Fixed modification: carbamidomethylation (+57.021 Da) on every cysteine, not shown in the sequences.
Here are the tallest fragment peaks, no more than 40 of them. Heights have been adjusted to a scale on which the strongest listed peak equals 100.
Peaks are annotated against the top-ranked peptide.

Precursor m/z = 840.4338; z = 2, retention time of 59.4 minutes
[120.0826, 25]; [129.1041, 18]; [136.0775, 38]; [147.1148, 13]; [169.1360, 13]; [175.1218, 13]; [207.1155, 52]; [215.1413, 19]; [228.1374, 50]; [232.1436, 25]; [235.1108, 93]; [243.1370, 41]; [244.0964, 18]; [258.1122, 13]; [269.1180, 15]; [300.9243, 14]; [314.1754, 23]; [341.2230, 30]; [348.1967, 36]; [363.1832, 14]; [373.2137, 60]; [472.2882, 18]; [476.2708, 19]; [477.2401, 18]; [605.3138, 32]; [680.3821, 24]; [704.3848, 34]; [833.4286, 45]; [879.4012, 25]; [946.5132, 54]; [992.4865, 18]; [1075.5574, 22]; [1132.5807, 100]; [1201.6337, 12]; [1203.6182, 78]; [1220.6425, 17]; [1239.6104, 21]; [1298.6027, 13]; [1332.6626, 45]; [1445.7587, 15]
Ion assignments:
y10+	1132.5807
b2+	235.1108
y11+	1203.6182
y8+	946.5132
a2+	207.1155
y12+	1332.6626
y7+	833.4286
int. LE	243.1370
Imm-Y	136.0775
b3+	348.1967
y6+	704.3848
y5+	605.3138
y2+	232.1436
int. LEA	314.1754
y9+	1075.5574
y4+	476.2708
int. LE-CO	215.1413
b4+	477.2401
y13+	1445.7587
y3+	363.1832
y1+	175.1218
int. EAG	258.1122
Best candidate: AYLEAGELEVELMGR (99%)
Chemical formula: C73H118N18O25S
Mass error: +17.5 ppm
Backbone bonds with an ion: 13 of 14
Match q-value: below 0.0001
Precursor neutral mass: 1678.853 Da

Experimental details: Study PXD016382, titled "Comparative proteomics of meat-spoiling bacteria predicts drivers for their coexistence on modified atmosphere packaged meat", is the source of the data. Sample conditions: material: bacterial cells; medium: meat simulation medium; time: exponential growth phase. Protein digestion was performed with trypsin. Spectra from Q Exactive HF-X, fragmentation method HCD.